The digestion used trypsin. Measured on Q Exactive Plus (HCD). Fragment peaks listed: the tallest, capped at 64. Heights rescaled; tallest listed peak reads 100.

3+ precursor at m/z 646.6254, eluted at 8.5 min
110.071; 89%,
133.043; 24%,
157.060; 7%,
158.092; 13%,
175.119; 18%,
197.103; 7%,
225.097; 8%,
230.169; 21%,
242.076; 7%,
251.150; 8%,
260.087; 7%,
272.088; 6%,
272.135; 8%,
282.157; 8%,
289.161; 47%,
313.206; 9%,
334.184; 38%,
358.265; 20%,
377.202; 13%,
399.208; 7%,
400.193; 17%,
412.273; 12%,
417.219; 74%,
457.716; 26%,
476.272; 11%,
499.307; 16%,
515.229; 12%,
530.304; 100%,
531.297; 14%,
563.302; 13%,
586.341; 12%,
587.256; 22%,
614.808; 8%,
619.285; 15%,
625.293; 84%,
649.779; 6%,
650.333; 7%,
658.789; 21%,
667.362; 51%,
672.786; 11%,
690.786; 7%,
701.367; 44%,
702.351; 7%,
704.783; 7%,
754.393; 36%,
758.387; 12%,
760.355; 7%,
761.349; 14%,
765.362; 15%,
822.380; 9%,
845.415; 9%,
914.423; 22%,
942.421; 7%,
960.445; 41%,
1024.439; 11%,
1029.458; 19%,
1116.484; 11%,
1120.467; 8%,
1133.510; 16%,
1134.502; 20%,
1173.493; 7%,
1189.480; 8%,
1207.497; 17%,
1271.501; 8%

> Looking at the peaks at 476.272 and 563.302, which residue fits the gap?
The gap is 87.030, which matches serine (S), residue mass 87.032.

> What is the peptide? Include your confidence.
(+229.16)-M(+15.99)VSSDGSDC(+57.02)SHLQGGR (prob. 99%)

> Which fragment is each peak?
110.071,imm(H)
133.043,imm(C(cam))
158.092,y1-NH3
175.119,y1
197.103,int. SH-CO
225.097,int. SH
230.169,intact tag
242.076,int. SDG-H2O
251.150,int. HL
260.087,int. SDG
272.135,y3-NH3
289.161,y3
334.184,y6 2+
377.202,b1
399.208,y4-H2O
400.193,y4-NH3
412.273,b2-CH4SO
417.219,y4
457.716,y8 2+
476.272,b2
499.307,b3-CH4SO
515.229,y9 2+
530.304,y5
563.302,b3
586.341,b4-CH4SO
587.256,y11 2+
625.293,precursor-CH4SO 3+
650.333,b4
667.362,y6
701.367,b5-CH4SO
704.783,b11 2+
754.393,y7
758.387,b6-CH4SO
765.362,b5
822.380,b6
845.415,b7-CH4SO
914.423,y8
960.445,b8-CH4SO
1024.439,b8
1029.458,y9
1116.484,y10
1120.467,b9-CH4SO
1173.493,y11
1271.501,b10

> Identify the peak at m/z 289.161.
Peak m/z 289.161 -> y3: the last 3 residues (GGR), charge 1+.